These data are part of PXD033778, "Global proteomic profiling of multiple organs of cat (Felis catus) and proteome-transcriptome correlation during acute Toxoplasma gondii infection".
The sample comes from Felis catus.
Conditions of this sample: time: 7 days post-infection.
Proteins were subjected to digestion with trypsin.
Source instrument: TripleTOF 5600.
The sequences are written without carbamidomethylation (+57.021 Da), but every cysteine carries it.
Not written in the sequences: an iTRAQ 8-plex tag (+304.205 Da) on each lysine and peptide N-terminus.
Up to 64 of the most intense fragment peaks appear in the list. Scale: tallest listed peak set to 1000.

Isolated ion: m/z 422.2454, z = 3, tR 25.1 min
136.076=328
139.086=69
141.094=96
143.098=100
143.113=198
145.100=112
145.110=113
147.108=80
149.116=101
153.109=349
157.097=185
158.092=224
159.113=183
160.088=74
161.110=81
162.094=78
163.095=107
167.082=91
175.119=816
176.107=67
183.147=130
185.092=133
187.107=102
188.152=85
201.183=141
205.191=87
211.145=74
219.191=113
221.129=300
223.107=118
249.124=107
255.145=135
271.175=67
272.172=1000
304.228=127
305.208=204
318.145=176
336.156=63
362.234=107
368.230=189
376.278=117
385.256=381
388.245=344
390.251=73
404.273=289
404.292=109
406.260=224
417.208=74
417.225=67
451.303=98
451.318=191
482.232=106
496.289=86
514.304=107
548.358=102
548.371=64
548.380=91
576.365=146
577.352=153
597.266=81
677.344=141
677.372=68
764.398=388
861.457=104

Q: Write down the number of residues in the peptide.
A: It contains 8 residues.

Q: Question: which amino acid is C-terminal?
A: Arginine, R.

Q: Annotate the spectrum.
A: 175.119 (y1+); 385.256 (y3+); 514.304 (y4+); 677.372 (y5+); 764.398 (y6+); 861.457 (y7+); 404.273 (b1+); 158.092 (y1-NH3+); 271.175 (y2-NH3+); 368.230 (y3-NH3+); 496.289 (y4-H2O+); 136.076 (imm(Y))

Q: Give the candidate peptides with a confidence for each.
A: VPSYEPLR [0.90]

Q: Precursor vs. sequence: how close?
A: Calc. m/z 422.2449, error +1.1 ppm.

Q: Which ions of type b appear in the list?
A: b1.

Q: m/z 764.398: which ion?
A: The ion at m/z 764.398 is y6+, corresponding to the last 6 residues (SYEPLR), charge 1+.

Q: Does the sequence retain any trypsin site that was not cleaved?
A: No.